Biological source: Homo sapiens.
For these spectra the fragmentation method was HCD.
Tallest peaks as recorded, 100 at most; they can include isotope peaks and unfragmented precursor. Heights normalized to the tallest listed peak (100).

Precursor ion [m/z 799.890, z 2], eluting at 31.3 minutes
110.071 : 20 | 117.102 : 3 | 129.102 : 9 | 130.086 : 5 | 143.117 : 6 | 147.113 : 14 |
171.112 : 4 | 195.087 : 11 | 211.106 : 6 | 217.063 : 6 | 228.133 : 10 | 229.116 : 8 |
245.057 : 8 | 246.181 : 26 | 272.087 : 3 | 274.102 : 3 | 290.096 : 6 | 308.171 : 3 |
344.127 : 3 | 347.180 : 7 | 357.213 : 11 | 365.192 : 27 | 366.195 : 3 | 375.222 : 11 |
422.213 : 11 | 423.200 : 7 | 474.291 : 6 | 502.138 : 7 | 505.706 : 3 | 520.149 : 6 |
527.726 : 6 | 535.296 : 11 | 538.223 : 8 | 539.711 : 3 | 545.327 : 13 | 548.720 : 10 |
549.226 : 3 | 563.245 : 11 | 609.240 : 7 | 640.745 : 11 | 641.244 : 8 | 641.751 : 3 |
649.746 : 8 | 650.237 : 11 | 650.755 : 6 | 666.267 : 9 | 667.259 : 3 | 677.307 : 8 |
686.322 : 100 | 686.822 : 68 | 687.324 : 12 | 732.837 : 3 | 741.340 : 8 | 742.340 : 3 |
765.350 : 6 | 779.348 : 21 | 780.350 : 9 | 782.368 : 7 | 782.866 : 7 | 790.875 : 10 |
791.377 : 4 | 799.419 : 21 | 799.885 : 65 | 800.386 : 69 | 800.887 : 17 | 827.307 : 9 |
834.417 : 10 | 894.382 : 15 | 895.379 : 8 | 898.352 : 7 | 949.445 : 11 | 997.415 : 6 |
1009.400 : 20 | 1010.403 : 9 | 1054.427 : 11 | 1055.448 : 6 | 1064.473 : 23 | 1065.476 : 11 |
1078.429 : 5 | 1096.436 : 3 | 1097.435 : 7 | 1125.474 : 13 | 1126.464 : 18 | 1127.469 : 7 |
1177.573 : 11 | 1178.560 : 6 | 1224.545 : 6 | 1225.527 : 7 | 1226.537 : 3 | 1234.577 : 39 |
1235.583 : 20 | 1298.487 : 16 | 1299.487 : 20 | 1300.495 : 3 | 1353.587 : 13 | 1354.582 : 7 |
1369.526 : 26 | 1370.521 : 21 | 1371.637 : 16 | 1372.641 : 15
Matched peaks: [(147.113, "y(1)"), (246.181, "y(2)"), (375.222, "y(3)"), (474.291, "y(4)"), (545.327, "y(5)"), (834.417, "y(8)"), (949.445, "y(9)"), (1064.473, "y(10)"), (1234.577, "y(12)"), (1371.637, "y(13)"), (686.322, "y(13)++"), (228.133, "b(2)"), (365.192, "b(3)"), (422.213, "b(4)"), (535.296, "b(5)"), (765.350, "b(7)"), (527.726, "b(10)++"), (1125.474, "b(11)"), (563.245, "b(11)++"), (1224.545, "b(12)"), (1353.587, "b(13)"), (129.102, "y(1)-H2O"), (130.086, "y(1)-NH3"), (357.213, "y(3)-H2O"), (741.340, "y(14)-H2O++"), (211.106, "b(2)-NH3"), (347.180, "b(3)-H2O"), (790.875, "parent-H2O++"), (799.885, "parent++"), (143.117, "internal GI-CO"), (171.112, "internal GI"), (195.087, "internal HG"), (229.116, "internal ID"), (272.087, "internal DSS-H2O"), (274.102, "internal SDA"), (290.096, "internal DSS"), (308.171, "internal HGI"), (423.200, "internal HGID"), (110.071, "H immonium"), (366.195, "b(3) isotope"), (686.822, "y(13)++ isotope"), (687.324, "y(13)++ 2nd isotope"), (791.377, "parent-H2O++ isotope"), (800.386, "parent++ isotope"), (800.887, "parent++ 2nd isotope"), (1065.476, "y(10) isotope"), (1235.583, "y(12) isotope"), (1354.582, "b(13) isotope"), (1372.641, "y(13) isotope")]
Top hit: VQHGIDDSSDAVEVK
Confidence: 0.99
Theoretical neutral mass: 1597.7584 Da; Share of listed intensity explained: 64%; From protein: Brevican core protein (BCAN, Q96GW7); Species: Homo sapiens; Measured neutral mass: 1597.765 Da; Order not shown by the fragments: V1-Q2, S8-D10